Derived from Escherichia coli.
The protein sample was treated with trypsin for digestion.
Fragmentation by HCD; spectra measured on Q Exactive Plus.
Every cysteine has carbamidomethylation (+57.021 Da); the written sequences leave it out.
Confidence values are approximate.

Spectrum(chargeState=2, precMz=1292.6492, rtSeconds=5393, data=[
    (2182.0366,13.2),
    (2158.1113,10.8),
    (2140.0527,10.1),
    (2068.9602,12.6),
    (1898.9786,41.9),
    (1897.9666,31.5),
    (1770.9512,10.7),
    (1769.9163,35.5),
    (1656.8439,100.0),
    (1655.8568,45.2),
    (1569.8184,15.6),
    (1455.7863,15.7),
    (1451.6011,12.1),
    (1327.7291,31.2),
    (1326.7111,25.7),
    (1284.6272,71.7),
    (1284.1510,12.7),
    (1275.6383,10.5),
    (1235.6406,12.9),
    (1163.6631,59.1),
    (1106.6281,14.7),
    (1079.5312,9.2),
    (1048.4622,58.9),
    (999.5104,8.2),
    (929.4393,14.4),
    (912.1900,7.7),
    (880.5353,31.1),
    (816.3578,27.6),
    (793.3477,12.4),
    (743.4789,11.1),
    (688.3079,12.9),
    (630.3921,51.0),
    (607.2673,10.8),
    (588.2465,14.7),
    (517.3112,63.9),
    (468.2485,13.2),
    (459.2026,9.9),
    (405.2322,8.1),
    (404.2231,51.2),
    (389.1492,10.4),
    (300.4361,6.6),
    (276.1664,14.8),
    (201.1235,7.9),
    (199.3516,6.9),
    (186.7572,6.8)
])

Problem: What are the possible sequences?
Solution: DLAQCVEISNQYGPEHLIIQTR
Match probability: 0.99
Alternative assignments: none found

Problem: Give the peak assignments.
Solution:
  276.1664 y2+
  404.2231 y3+
  517.3112 y4+
  630.3921 y5+
  743.4789 y6+
  880.5353 y7+
  1106.6281 y9+
  1163.6631 y10+
  1326.7111 y11+
  1655.8568 y14+
  1897.9666 y16+
  588.2465 b5+
  816.3578 b7+
  929.4393 b8+
  2140.0527 y18-NH3+
  201.1235 a2+
  1284.1510 precursor-NH3++
  389.1492 internal CVE
  459.2026 internal AQCV
  1898.9786 y16+ isotope